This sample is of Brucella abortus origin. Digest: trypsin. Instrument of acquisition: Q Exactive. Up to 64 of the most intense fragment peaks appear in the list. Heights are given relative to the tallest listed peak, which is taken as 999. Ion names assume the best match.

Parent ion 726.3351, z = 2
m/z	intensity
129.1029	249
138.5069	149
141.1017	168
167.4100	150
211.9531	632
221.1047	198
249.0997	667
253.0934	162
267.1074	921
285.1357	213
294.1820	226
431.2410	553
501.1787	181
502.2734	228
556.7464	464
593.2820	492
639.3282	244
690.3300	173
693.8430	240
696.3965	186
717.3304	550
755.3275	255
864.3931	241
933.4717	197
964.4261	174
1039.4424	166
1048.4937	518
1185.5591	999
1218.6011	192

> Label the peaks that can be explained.
129.10: y1-H2O
249.10: b2-H2O
253.09: int. HD
267.11: b2
285.14: int. FH
294.18: y2
431.24: y3
501.18: b4-H2O
502.27: y4
593.28: y9++
639.33: y5
717.33: precursor-H2O++
933.47: y7
1048.49: y8
1185.56: y9

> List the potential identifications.
#1 EHHDFFHAHFK 99%

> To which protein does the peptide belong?
6,7-dimethyl-8-ribityllumazine synthase 2 (ribH2, P61711), residues 124 to 134.

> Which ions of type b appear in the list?
b2.

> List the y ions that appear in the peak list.
y2, y3, y4, y5, y7, y8 and y9.

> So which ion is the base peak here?
That's y9 at m/z 1185.5591, in other words the last 9 residues (HDFFHAHFK), charge 1+.